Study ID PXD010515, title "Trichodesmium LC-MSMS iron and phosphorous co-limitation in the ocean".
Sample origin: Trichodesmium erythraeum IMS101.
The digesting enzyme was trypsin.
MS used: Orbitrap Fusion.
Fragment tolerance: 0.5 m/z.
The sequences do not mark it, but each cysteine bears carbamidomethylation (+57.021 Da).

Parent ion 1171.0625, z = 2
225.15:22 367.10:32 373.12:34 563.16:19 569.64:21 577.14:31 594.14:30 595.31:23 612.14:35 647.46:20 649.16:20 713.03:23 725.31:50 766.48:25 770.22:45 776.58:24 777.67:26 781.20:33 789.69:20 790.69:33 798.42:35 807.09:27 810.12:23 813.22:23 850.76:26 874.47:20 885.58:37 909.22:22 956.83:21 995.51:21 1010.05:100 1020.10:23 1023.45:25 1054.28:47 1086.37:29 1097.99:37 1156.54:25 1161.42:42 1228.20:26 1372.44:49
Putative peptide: QLGDSQLQVSEICLGTMNYGK - fairly confident
Molecular formula: C98H161N27O35S2
Calculated monoisotopic mass: 2340.1090 Da
Backbone bonds with an ion: 6 of 20
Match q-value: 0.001
Measured neutral mass: 2340.110 Da
Matched peaks: 367.10 -> y3, 612.14 -> y5, 713.03 -> y6, 770.22 -> y7, 1156.54 -> y10, 1372.44 -> y12, 594.14 -> y5-18, 569.64 -> y10-18^2, 225.15 -> b2-17, 725.31 -> b7-17